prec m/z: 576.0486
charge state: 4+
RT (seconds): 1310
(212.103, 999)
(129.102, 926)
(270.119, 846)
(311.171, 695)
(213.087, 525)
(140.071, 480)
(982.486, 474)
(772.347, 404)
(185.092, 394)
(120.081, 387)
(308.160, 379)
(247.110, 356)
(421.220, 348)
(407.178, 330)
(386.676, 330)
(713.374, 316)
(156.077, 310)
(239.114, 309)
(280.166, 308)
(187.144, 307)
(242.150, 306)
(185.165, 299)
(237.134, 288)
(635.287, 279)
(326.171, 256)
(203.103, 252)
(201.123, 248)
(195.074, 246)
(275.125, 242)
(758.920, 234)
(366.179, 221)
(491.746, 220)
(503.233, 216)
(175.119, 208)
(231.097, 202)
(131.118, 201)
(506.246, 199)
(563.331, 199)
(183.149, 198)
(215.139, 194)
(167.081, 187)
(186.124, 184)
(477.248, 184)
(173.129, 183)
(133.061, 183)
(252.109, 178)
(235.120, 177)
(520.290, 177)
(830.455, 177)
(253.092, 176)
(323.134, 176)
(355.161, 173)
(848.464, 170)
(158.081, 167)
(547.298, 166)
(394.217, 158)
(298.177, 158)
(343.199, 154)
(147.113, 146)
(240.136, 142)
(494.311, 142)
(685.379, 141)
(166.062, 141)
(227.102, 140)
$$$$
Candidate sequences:
* ETIQPNVVHTTVPIHEVHHN [0.90]
Calculated monoisotopic mass: 2300.1662 Da
Mass error: -0.4 ppm
Bond coverage: 8 of 19
From protein: Allergen (AA0117_g257, A0A177DTM5)
Precursor neutral mass: 2300.165 Da
Termini: one end was not made by the enzyme
Order not fixed by the main ion series: E1-T2, I3-V12, P13-I14
Peak identities: 133.061 (y1), 203.103 (a2), 213.087 (b2-H2O), 231.097 (b2), 252.109 (y2-H2O), 253.092 (y2-NH3), 270.119 (y2), 280.166 (internal-TVP-H2O), 298.177 (internal-TVP), 311.171 (internal-PNV), 326.171 (b3-H2O), 343.199 (internal-TIQ), 366.179 (internal-HEV), 386.676 (y6++), 407.178 (y3), 477.248 (internal-PIHE), 491.746 (y8++), 503.233 (internal-HEVH), 506.246 (y4), 547.298 (internal-PNVVH), 635.287 (y5), 713.374 (internal-PIHEVH), 772.347 (y6), 982.486 (y8)

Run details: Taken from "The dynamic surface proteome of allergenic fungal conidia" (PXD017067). Sample conditions: organism: Alternaria alternata; material: resting conidia. The protease used was trypsin. The spectra were recorded on Q Exactive.